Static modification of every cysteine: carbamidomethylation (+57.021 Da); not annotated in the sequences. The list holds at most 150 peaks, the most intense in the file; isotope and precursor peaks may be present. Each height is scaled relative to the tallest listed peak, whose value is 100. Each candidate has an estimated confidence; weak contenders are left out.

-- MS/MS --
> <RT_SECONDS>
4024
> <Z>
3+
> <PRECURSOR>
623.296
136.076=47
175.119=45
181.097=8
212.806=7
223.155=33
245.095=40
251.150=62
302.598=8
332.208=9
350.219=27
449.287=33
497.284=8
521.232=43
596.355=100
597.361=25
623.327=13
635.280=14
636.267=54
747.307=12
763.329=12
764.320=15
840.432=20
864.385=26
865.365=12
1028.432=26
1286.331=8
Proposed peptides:
1. HLVVFPM[Oxidation]YTQN[Deamidated]GSSDR (95%)
Mods: oxidation on M7 and deamidation on N11; Calculated monoisotopic mass: 1866.8570 Da; Backbone bonds with an ion: 9 of 15; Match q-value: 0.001; Precursor neutral mass: 1866.866 Da
Fragment matches:
- imm Y, 136.076
- y1, 175.119
- a2, 223.155
- internal PM[Oxidation], 245.095
- b2, 251.150
- b3-H2O, 332.208
- b3, 350.219
- b4, 449.287
- y5, 521.232
- b5, 596.355
- b5 iso1, 597.361
- y7, 764.320
- y8, 865.365
- y9, 1028.432

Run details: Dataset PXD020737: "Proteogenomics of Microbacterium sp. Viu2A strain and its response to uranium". Derived from Microbacterium sp. Recorded for this sample: strain: Viu2A. The digestion used trypsin. For these measurements the instrument was Q Exactive HF.